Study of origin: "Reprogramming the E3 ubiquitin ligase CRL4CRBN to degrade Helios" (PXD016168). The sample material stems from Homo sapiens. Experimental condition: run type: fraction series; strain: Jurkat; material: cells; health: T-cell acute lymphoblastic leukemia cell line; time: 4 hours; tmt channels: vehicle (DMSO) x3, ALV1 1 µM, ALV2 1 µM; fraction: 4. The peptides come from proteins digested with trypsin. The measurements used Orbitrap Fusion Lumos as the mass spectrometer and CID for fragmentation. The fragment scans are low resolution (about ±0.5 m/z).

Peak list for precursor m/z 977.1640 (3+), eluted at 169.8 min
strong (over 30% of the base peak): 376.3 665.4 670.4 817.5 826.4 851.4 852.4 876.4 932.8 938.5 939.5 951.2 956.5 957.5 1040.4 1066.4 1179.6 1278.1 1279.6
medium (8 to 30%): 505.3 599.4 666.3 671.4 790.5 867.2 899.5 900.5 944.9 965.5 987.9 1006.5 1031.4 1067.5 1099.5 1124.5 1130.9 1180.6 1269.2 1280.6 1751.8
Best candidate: (tmt)-QQLAGN(deam)GGPPEGSLDVLQSWC(cam)EK(tmt)
Est. probability: 0.90
Modifications: a TMT 6/10/11-plex tag on the N-terminus, deamidation on N6, carbamidomethylation on C21 and a TMT 6/10/11-plex tag on K23
Precursor mass error: +0.3 ppm
Explained intensity: 80%
Precursor neutral mass: 2928.470 Da
Residues whose order the peaks leave open: Q1-L3, G5-G7, P9-E11, G12-V16
Identified fragments: y1 376.3 | y2 505.3 | b3 599.4 | y3 665.4 | y3 M+1 666.3 | b4 670.4 | b4 M+1 671.4 | y4 851.4 | y4 M+1 852.4 | b16-H2O^2+ 867.2 | b16^2+ 876.4 | b7 899.5 | b17^2+ 932.8 | y5 938.5 | y5 M+1 939.5 | b8 956.5 | b8 M+1 957.5 | b19-H2O^2+ or b19-NH3^2+ 1031.4 | b19^2+ 1040.4 | y6 1066.4 | y6 M+1 1067.5 | b20-H2O^2+ or b20-NH3^2+ 1124.5 | y19^2+ 1130.9 | y7 1179.6 | y7 M+1 1180.6 | b22^2+ 1278.1 | b11 1279.6 | b11 M+1 1280.6